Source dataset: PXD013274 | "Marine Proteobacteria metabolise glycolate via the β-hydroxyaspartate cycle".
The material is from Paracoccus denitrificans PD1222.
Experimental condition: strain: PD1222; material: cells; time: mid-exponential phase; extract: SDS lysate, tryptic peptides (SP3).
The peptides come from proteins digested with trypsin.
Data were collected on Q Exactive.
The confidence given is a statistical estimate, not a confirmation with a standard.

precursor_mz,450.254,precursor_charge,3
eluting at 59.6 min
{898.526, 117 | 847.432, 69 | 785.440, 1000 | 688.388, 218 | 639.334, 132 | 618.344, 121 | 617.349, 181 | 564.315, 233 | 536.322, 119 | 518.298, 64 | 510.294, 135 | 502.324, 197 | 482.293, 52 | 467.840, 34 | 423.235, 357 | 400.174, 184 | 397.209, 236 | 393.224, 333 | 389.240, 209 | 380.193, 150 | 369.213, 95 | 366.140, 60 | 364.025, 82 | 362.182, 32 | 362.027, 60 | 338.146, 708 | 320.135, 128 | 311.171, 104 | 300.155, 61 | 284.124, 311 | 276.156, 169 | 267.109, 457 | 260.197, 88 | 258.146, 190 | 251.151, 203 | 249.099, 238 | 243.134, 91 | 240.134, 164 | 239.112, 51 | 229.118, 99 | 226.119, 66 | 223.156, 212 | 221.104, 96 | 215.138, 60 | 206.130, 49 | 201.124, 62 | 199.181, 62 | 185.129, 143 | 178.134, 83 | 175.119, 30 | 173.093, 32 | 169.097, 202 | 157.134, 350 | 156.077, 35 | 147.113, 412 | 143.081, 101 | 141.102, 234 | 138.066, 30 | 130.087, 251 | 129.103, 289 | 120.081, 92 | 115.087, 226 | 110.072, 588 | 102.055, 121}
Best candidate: LAEHIPADLLEK (0.99)
Molecular formula: C61H101N15O19 | Organism: Paracoccus denitrificans | Neutral mass: 1347.740 Da
Peak labels:
{898.526, 117 y8 | 847.432, 69 b8 | 785.440, 1000 y7 | 688.388, 218 y6 | 639.334, 132 internal-PADLLE | 618.344, 121 unassigned | 617.349, 181 y5 | 564.315, 233 b5 | 536.322, 119 a5 | 518.298, 64 y9++ | 510.294, 135 internal-PADLL | 502.324, 197 y4 | 482.293, 52 unassigned | 467.840, 34 unassigned | 423.235, 357 unassigned | 400.174, 184 unassigned | 397.209, 236 internal-IPAD | 393.224, 333 y7++ | 389.240, 209 y3 | 380.193, 150 internal-EHI | 369.213, 95 unassigned | 366.140, 60 unassigned | 364.025, 82 unassigned | 362.182, 32 internal-EHI-H2O | 362.027, 60 unassigned | 338.146, 708 internal-AEH | 320.135, 128 internal-AEH-H2O | 311.171, 104 unassigned | 300.155, 61 internal-ADL | 284.124, 311 internal-PAD | 276.156, 169 y2 | 267.109, 457 internal-EH | 260.197, 88 unassigned | 258.146, 190 y2-H2O | 251.151, 203 internal-HI | 249.099, 238 internal-EH-H2O | 243.134, 91 internal-LE | 240.134, 164 unassigned | 239.112, 51 internal-EH-CO | 229.118, 99 internal-DL | 226.119, 66 b4++ | 223.156, 212 internal-HI-CO | 221.104, 96 unassigned | 215.138, 60 internal-LE-CO | 206.130, 49 unassigned | 201.124, 62 internal-DL-CO | 199.181, 62 unassigned | 185.129, 143 b2 | 178.134, 83 unassigned | 175.119, 30 unassigned | 173.093, 32 unassigned | 169.097, 202 internal-PA | 157.134, 350 a2 | 156.077, 35 unassigned | 147.113, 412 y1 | 143.081, 101 unassigned | 141.102, 234 internal-PA-CO | 138.066, 30 unassigned | 130.087, 251 y1-NH3 | 129.103, 289 y1-H2O | 120.081, 92 unassigned | 115.087, 226 unassigned | 110.072, 588 imm(H) | 102.055, 121 imm(E)}